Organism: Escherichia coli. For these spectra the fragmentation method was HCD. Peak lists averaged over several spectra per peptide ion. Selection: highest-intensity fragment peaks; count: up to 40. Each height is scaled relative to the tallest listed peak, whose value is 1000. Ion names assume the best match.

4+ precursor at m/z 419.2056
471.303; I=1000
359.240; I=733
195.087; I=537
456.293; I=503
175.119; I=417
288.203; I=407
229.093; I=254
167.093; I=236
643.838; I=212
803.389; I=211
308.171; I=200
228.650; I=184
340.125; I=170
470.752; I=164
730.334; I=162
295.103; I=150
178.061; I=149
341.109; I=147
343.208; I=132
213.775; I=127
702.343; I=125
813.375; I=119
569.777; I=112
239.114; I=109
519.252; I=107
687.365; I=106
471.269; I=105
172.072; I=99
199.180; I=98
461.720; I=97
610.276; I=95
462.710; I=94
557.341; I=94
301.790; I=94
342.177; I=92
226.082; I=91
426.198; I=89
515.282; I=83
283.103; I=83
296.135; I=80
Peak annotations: 175.119 y1+ +R, 288.203 y2+ +I, 359.240 y3+ +A, 456.293 y4+ +P, 228.650 y4++, 557.341 y5+ +T, 308.171 b3+ +IGH
Proposed peptide: IGHT[Phospho]VEREDTPAIR, low; alternatively IGHTVEREDT[Phospho]PAIR, very low
The fragments leave the site open.
From protein: Large ribosomal subunit protein uL30 (rpmD, P0AG51)